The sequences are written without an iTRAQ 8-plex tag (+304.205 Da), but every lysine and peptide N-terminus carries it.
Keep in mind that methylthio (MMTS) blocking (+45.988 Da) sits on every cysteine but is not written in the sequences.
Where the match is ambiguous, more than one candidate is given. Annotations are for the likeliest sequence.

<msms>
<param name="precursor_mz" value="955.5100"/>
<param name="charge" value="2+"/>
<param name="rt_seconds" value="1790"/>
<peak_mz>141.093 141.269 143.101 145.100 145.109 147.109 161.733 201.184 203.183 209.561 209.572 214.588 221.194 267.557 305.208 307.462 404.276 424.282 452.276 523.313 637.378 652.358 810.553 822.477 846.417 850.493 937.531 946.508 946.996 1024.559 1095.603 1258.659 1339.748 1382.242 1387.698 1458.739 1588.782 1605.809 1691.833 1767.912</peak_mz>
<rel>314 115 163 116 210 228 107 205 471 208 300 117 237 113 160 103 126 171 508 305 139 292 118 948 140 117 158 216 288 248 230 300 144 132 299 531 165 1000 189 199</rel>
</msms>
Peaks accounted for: {"y3 +GEK": 637.378, "y5 +GR": 850.493, "y6 +S": 937.531, "y7 +S": 1024.559, "y8 +A": 1095.603, "y9 +Y": 1258.659, "y10 +E": 1387.698, "y11 +A": 1458.739, "b1 +F": 452.276, "b2 +A": 523.313, "b3 +E": 652.358, "a1": 424.282, "prec-H2O++": 946.508, "prec-NH3++": 946.996, "intact tag": 305.208}
Assignment: FAEYASSGRGEK
Estimated probability: 99%
Mods: only the fixed ones
Formula: C70[13C]14H132N22[15N]2O26
Precursor error: -5.3 ppm
Matched intensity: 39%
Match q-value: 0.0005
Neutral mass: 1909.005 Da
Order not fixed by the main ion series: G8-R9, G10-K12

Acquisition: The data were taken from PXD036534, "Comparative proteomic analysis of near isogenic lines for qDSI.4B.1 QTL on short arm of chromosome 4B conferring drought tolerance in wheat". Material from Triticum aestivum was analysed. Experimental condition: strain: near-isogenic line pair qDSI.4B.1-8; material: flag leaf; time: 7 days after anthesis; fraction: 8. Proteins were cut into peptides with trypsin. The peptides were measured on Q Exactive HF.